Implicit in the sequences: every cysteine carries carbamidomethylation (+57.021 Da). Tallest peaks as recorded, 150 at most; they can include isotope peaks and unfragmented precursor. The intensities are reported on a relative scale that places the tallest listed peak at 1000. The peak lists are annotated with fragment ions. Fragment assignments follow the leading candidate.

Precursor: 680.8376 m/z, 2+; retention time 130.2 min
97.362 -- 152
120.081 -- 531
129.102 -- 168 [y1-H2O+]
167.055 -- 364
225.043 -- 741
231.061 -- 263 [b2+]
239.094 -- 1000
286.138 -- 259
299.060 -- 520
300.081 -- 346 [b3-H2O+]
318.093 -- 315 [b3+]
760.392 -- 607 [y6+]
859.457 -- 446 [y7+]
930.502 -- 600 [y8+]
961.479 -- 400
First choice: DDSLAVWNALEK [90%]
Precursor mass error: -4.7 ppm; Cleavages seen: 5 of 11; Neutral mass: 1359.661 Da; Order taken from the database: W7-K12

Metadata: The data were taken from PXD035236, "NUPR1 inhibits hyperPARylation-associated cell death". The sample was prepared from Homo sapiens. Conditions of this sample: strain: MiaPaCa-2; material: cell lysate immunoprecipitate; treatment: control (complete DMEM); time: 24 h; extract: anti-GFP immunoprecipitation (GFP-Trap). Proteolysis was carried out with trypsin. The peptide ions were fragmented by HCD; the mass spectrometer was Q Exactive Plus.